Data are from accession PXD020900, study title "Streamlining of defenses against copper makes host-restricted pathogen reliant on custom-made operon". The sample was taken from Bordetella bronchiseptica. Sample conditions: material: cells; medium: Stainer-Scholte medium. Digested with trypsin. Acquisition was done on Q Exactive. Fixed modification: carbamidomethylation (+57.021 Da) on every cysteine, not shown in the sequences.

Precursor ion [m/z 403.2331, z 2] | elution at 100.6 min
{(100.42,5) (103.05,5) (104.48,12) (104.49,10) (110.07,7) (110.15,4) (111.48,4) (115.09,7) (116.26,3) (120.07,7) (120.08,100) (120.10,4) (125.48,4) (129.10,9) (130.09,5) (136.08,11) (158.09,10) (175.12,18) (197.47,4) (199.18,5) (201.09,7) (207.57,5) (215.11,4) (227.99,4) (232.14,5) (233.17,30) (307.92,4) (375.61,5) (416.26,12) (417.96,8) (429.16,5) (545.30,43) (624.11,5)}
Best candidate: FIEALGR
ID confidence: very likely
PTMs: none; Calculated mass: 804.4494 Da; Error: +2.8 ppm; Explained intensity: 62%; Cleavages seen: 4 of 6; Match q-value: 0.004; Organism: Bordetella bronchiseptica; Observed mass: 804.452 Da; Order not fixed by the main ion series: F1-I2, A4-L5
Peak assignments: 175.12 y1; 232.14 y2; 416.26 y4; 545.30 y5; 158.09 y1-NH3; 215.11 y2-NH3; 233.17 a2; 201.09 EA internal; 120.08 imm(F)